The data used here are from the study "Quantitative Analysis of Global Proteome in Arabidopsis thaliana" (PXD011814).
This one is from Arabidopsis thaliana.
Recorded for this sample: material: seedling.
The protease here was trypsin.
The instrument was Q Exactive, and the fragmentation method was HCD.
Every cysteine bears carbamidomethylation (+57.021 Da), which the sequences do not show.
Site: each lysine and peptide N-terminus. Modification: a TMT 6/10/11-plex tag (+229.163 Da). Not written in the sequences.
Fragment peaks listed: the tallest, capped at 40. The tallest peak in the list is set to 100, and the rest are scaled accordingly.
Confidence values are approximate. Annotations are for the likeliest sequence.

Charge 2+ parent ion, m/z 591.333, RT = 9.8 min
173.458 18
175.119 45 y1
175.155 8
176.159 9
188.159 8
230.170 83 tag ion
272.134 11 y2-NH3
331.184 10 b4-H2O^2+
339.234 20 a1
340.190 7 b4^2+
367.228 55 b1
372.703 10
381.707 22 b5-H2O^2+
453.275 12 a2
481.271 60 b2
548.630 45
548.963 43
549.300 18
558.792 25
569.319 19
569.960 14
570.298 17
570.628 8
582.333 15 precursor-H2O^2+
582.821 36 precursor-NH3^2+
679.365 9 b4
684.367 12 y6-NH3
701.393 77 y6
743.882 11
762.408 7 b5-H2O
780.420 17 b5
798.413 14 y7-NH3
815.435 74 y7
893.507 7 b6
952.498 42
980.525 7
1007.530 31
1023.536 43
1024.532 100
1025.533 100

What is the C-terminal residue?
Arginine, R.

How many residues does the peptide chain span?
8 amino acid residues.

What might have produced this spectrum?
HNPTTLNR
P(correct): 99%

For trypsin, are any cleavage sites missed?
Missed cleavages: none.

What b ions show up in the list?
b1, b2, b4, b5 and b6.

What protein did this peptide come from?
Peptide methionine sulfoxide reductase A2 (MRSA2, Q9LY15), residues 127 to 134.

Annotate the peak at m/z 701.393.
m/z 701.393 is y6: the last 6 residues (PTTLNR), charge 1+.